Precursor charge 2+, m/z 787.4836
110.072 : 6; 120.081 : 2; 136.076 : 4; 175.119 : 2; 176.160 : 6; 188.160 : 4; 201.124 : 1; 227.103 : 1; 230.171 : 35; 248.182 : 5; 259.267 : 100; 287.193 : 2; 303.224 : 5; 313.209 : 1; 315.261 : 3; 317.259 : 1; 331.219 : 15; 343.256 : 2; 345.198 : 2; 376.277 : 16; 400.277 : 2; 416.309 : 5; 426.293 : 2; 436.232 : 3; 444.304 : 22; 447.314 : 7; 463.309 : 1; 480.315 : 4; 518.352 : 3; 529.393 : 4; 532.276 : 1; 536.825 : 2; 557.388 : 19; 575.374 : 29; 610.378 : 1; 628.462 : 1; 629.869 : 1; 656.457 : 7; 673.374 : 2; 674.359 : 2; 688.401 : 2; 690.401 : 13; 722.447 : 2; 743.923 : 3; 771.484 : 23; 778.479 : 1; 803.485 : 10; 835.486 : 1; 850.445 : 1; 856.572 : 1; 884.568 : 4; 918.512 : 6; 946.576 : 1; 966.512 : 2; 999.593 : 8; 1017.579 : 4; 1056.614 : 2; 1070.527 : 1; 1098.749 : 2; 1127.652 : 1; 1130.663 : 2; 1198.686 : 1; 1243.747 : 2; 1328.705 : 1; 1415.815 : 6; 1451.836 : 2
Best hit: [+229.1629]-TLLVDLDGAAK[+229.1629]
Confidence: near certain
Molecular formula: C65[13C]8H126N14[15N]2O21; Error: +2.2 ppm; Explained intensity: 58%; Bond coverage: 10 of 10; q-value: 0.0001; Species: Bacillus subtilis; Stretches of unproven order: none
Labelled peaks: y1 = 376.277, y2 = 447.314, y3 = 518.352, y4 = 575.374, y5 = 690.401, y6 = 803.485, y7 = 918.512, y8 = 1017.579, y9 = 1130.663, y10 = 1243.747, b1 = 331.219, b2 = 444.304, b3 = 557.388, b4 = 656.457, b5 = 771.484, b6 = 884.568, b7 = 999.593, b8 = 1056.614, b9 = 1127.652, b10 = 1198.686, y5-NH3 = 673.374, b2-H2O = 426.293, a1 = 303.224, a2 = 416.309, a3 = 529.393, a4 = 628.462, a6 = 856.572, parent-H2O(2+) = 778.479, cleaved tag = 230.171

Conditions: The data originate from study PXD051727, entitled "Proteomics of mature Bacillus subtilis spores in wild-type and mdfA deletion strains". Sample origin: Bacillus subtilis PY79. Recorded for this sample: strain: PY79; material: mature spores; extract: high pH reversed-phase peptide fraction; fraction: 4. Proteolysis: trypsin. Instrument | Orbitrap Fusion.